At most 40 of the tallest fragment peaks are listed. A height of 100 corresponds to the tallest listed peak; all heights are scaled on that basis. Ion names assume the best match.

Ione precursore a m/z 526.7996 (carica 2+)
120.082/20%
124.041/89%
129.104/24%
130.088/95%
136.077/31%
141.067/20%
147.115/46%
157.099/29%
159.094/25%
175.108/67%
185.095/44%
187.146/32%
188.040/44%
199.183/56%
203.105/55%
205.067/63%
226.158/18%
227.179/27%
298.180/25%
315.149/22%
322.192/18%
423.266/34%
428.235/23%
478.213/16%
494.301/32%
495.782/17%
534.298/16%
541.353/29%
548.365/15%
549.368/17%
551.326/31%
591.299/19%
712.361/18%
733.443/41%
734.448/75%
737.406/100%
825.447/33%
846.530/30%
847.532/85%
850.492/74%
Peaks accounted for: y1 +K = 147.12 | y3 +YI = 423.27 | y4 +Q = 551.33 | y5 +W = 737.41 | y6 +L = 850.49 | b2 +TT = 203.11 | y1-H2O = 129.10 | y1-NH3 = 130.09 | y4-NH3 = 534.30 | b2-H2O = 185.10 | b3-H2O = 298.18 | a2 = 175.11 | internal WQ = 315.15 | internal LWQ = 428.24 | internal WQY = 478.21 | internal LWQY = 591.30 | Imm-Y = 136.08 | Imm-W = 159.09
Potential peptides:
1. TTLWQYIK (high)
Modified residues: none
Elemental formula: C51H77N11O13
Calculated mass: 1051.5702 Da
Bonds covered: 5 of 7
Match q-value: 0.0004
Protein's organism: Leuconostoc gelidum
Precursor neutral mass: 1051.585 Da
Order not fixed by the main ion series: Y6-I7

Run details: Experimental condition: material: bacterial cells; medium: meat simulation medium; time: exponential growth phase. Proteins were subjected to digestion with trypsin. Spectra were acquired by HCD fragmentation; the instrument was Q Exactive HF-X.